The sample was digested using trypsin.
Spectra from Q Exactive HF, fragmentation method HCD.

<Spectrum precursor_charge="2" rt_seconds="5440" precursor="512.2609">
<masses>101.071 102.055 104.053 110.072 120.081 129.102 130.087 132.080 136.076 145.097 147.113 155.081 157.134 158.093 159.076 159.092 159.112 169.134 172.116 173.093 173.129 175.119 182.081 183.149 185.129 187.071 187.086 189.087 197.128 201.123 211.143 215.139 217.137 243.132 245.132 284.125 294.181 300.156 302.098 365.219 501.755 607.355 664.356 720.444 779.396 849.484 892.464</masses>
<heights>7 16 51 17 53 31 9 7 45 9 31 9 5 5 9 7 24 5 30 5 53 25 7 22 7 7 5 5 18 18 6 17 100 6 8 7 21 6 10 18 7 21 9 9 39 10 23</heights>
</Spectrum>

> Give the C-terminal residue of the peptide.
The residue is lysine (K).

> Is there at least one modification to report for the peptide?
No reportable modification.

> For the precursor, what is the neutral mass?
Subtract 1.00728 from the m/z and multiply the result by 2: 1022.507 Da.

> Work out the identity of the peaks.
102.055 imm. E, 104.053 imm. M, 120.081 imm. F, 129.102 y1-H2O, 130.087 y1-NH3, 147.113 y1, 157.134 LA-CO internal, 159.076 GE-CO internal, 185.129 LA internal, 187.071 GE internal, 215.139 EL-CO internal, 217.137 a2, 243.132 EL internal, 245.132 b2, 294.181 y2, 300.156 GEL internal, 302.098 DGE internal, 365.219 y3, 607.355 y5, 664.356 y6, 779.396 y7, 892.464 y8

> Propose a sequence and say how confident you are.
MLDGELAFK
Posterior probability: 99%

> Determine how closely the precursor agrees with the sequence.
m/z (calc) = 512.2626; error = -3.3 ppm.

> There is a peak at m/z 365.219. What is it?
The ion y3 gives the peak at m/z 365.219; it corresponds to the last 3 residues (AFK), charge 1+.

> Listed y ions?
y1, y2, y3, y5, y6, y7 and y8.